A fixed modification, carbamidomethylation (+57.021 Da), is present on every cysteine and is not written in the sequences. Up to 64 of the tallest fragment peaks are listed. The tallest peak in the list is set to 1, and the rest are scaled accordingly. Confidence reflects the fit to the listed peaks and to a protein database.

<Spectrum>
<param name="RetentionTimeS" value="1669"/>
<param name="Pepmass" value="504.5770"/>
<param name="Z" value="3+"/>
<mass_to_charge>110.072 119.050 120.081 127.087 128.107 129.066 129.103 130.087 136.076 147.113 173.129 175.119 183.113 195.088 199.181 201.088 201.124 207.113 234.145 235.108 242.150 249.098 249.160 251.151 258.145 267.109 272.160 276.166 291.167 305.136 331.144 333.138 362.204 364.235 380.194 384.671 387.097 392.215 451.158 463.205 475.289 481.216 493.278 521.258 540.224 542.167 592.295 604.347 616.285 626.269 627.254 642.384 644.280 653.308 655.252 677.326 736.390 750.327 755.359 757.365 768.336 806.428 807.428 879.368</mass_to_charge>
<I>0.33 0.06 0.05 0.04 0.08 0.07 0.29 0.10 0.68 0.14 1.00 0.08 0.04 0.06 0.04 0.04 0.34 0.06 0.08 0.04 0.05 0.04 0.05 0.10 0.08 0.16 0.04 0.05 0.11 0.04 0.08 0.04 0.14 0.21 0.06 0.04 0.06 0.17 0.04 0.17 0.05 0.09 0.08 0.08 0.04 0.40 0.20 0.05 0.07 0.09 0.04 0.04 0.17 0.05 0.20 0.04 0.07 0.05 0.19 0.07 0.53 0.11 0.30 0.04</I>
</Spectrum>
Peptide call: HGQGTYLYAETGSK, 0.99
Elemental formula: C66H98N18O23 | Mass error: +2.6 ppm | Explained intensity: 38% | Bond coverage: 10 of 13 | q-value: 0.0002 | From protein: Radial spoke head 1 homolog (Rsph1, Q8VIG3) | Location: 123-136 | Protein's organism: Mus musculus | Residues the ladder does not order: H1-G2, Q3-T5
Peak identities:
110.07,imm(H)
129.10,y1-18
130.09,y1-17
136.08,imm(Y)
147.11,y1
195.09,b2
234.15,y2
291.17,y3
305.14,b3-18
392.22,y4
463.21,b5-18
481.22,b5
521.26,y5
592.30,y6
616.29,a6
626.27,b6-18
627.25,b6-17
644.28,b6
755.36,y7
757.37,b7

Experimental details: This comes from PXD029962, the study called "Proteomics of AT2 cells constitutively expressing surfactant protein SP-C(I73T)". The sample originates from Mus musculus. Sample details: strain: C57BL/6J; material: isolated lung alveolar type 2 cells; genotype: Sftpc I73T knock-in (I73T/CreERT). The enzyme used for digestion was trypsin. Note that the data were acquired on Q Exactive HF with HCD fragmentation.